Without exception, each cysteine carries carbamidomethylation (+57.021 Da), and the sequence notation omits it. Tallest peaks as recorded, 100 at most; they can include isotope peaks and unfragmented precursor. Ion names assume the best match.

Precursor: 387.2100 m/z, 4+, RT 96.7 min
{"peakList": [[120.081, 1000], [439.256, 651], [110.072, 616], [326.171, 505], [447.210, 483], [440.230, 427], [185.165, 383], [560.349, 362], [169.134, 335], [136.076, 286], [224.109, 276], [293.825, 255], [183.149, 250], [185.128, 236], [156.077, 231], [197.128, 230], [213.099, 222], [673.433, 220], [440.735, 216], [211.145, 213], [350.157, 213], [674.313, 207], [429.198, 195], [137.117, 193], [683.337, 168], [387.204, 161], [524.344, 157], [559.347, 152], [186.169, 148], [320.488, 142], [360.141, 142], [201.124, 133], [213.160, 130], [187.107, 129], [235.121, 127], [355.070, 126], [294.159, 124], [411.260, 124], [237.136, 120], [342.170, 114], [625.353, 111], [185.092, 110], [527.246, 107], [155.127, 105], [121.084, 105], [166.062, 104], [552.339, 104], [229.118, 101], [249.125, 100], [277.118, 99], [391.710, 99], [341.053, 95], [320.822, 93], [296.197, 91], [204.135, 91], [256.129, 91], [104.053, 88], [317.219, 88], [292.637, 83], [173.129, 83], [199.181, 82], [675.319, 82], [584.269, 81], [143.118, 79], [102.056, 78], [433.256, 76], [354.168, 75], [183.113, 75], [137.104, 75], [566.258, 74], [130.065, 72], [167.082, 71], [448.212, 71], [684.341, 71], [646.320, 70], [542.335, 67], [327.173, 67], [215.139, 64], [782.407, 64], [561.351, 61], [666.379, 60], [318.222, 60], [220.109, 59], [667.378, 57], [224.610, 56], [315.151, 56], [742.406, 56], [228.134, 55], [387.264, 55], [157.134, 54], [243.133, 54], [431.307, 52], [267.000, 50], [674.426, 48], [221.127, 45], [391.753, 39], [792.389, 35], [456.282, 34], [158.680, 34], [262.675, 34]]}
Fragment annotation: 156.077 y1 +H, 213.099 y2 +G, 350.157 y3 +H, 447.210 y4 +P, 224.109 y4++, 584.269 y5 +H, 292.637 y5++, 683.337 y6 +V, 342.170 y6++, 782.407 y7 +V, 391.710 y7++, 440.230 y8++ +P, 293.825 y8+++, 211.145 b2 +LP, 439.256 b4 +LD, 552.339 b5 +I, 429.198 y4-H2O, 183.149 a2, 411.260 a4, 524.344 a5, 296.197 internal PVV, 326.171 internal PLD, 433.256 internal PVVH, 110.072 imm. H, 224.610 y4++ iso1, 294.159 y8+++ iso1, 327.173 internal PLD iso1, 440.735 y8++ iso1, 448.212 y4 iso1, 684.341 y6 iso1
Peptide matches:
- LPLDIN(+0.98)PVVHPHGH: fairly confident
PTMs: deamidation on N6; Chemical formula: C71H108N20O19; Theoretical neutral mass: 1544.8100 Da; Error: +0.6 ppm; From protein: Tubulin--tyrosine ligase-like protein 12 (TTLL12, Q14166); Position in protein: 290-303; Taxon: Homo sapiens

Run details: The sample was taken from Homo sapiens. The experiment used HCD for fragmentation.